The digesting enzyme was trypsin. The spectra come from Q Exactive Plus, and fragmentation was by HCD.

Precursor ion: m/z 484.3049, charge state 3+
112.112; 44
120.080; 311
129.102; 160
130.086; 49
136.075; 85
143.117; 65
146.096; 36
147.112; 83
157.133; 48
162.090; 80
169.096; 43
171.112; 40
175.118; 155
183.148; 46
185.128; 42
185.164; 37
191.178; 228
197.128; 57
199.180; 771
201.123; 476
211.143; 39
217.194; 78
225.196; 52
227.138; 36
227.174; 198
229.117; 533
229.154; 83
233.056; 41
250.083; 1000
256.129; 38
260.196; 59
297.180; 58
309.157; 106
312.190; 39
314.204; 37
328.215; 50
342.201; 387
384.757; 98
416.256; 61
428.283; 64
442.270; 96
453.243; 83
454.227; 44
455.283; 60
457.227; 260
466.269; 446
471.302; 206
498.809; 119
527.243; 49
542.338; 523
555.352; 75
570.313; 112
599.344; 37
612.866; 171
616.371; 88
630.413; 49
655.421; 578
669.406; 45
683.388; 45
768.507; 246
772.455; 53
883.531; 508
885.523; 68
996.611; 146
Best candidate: ILDLLDILAKPAR, probability 0.99
Elemental formula: C67H119N17O18
Precursor error: +0.7 ppm
Explained intensity: 59%
Order not fixed by the main ion series: K10-A12
Matched peaks: 199.180 [a2], 655.421 [y6], 229.117 [int. LD], 542.338 [y5], 883.531 [y8], 201.123 [int. LD-CO], 342.201 [b3], 457.227 [int. DLLD], 768.507 [y7], 471.302 [y4], 227.174 [b2], 612.866 [y11^2], 175.118 [y1], 996.611 [y9], 498.809 [y9^2], 384.757 [y7^2], 442.270 [y8^2], 555.352 [y10^2], 455.283 [b4], 328.215 [y6^2], 157.133 [int. LA-CO], 683.388 [b6], 669.406 [y12^2], 169.096 [int. PA], 185.128 [int. LA], 314.204 [a3]